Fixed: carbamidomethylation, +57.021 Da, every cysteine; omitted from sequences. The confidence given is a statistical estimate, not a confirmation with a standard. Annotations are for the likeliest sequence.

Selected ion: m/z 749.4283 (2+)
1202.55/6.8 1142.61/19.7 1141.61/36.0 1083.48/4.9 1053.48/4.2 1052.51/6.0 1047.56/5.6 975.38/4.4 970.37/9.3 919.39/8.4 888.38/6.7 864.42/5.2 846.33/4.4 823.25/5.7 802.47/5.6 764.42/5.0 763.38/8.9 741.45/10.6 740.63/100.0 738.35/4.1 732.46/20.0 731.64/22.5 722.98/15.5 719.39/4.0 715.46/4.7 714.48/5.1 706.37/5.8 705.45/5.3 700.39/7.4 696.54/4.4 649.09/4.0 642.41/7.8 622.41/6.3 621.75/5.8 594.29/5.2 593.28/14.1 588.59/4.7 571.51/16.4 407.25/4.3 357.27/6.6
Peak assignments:
357.27	b4
571.51	y10²⁺
696.54	b7
740.63	precursor-H2O²⁺
802.47	y7
1141.61	y10
1142.61	y10 13C
Likeliest peptide: AIATPLEVNTVIEK (0.60); or other (0.40)
Measured neutral mass: 1496.842 Da

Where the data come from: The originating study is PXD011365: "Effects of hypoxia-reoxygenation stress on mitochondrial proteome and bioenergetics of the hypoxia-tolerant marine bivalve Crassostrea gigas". The sample was prepared from Magallana gigas. Sample details: material: gill mitochondria; extract: phosphoprotein-enriched mitochondrial proteins. Proteins were cut into peptides with trypsin. The fragment scans are low resolution (about ±0.5 m/z).